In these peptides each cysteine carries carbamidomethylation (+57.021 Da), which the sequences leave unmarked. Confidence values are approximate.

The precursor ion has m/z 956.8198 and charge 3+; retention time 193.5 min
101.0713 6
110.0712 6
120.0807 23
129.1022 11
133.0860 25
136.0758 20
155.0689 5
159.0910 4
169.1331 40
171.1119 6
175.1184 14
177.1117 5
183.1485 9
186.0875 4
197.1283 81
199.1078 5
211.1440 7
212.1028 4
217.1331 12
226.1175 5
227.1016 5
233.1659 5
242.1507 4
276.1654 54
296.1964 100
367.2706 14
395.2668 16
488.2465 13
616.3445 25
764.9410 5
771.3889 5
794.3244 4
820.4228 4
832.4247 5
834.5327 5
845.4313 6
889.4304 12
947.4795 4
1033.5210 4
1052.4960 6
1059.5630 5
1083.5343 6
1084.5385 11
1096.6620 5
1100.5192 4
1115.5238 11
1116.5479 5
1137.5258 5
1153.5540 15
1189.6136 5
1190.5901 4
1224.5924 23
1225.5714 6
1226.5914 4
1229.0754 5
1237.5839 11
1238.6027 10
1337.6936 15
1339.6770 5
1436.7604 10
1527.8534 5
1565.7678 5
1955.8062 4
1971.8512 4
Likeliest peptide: PVVVPFPTM[Oxidation]TFAEVLATYGTDKPDTR
Confidence: very high
PTMs: oxidation on M9
Formula: C131H202N30O40S
Calculated mass: 2867.4415 Da
Intensity explained: 69%
Bond coverage: 16 of 25
Species: Homo sapiens
Order not shown by the fragments: P1-V2, P5-F6, P7-A12, T20-D21, P23-D24
Ion assignments:
101.0713 6 ?
110.0712 6 ?
120.0807 23 Imm-F
129.1022 11 ?
133.0860 25 ?
136.0758 20 Imm-Y
155.0689 5 ?
159.0910 4 ?
169.1331 40 a2
171.1119 6 PT-CO internal
175.1184 14 y1
177.1117 5 ?
183.1485 9 ?
186.0875 4 ?
197.1283 81 b2
199.1078 5 PT internal
211.1440 7 ?
212.1028 4 ?
217.1331 12 ?
226.1175 5 ?
227.1016 5 ?
233.1659 5 ?
242.1507 4 ?
276.1654 54 y2
296.1964 100 b3
367.2706 14 a4
395.2668 16 b4
488.2465 13 y4
616.3445 25 y5
764.9410 5 ?
771.3889 5 ?
794.3244 4 ?
820.4228 4 ?
832.4247 5 y7
834.5327 5 ?
845.4313 6 ?
889.4304 12 y8
947.4795 4 ?
1033.5210 4 ?
1052.4960 6 y9
1059.5630 5 ?
1083.5343 6 y20-CH4SO^2
1084.5385 11 ?
1096.6620 5 ?
1100.5192 4 ?
1115.5238 11 y20^2
1116.5479 5 ?
1137.5258 5 ?
1153.5540 15 y10
1189.6136 5 ?
1190.5901 4 ?
1224.5924 23 y11
1225.5714 6 ?
1226.5914 4 ?
1229.0754 5 y22-NH3^2
1237.5839 11 y22^2
1238.6027 10 ?
1337.6936 15 y12
1339.6770 5 ?
1436.7604 10 y13
1527.8534 5 ?
1565.7678 5 y14
1955.8062 4 ?
1971.8512 4 ?

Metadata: This sample is of Homo sapiens origin. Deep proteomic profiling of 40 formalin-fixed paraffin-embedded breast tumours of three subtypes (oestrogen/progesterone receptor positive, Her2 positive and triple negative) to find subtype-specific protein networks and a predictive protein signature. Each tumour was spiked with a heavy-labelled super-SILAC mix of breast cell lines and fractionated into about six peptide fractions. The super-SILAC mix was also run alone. Sample conditions: material: breast tumour tissue (FFPE) spiked with super-SILAC mix. MS/MS fragmentation: HCD.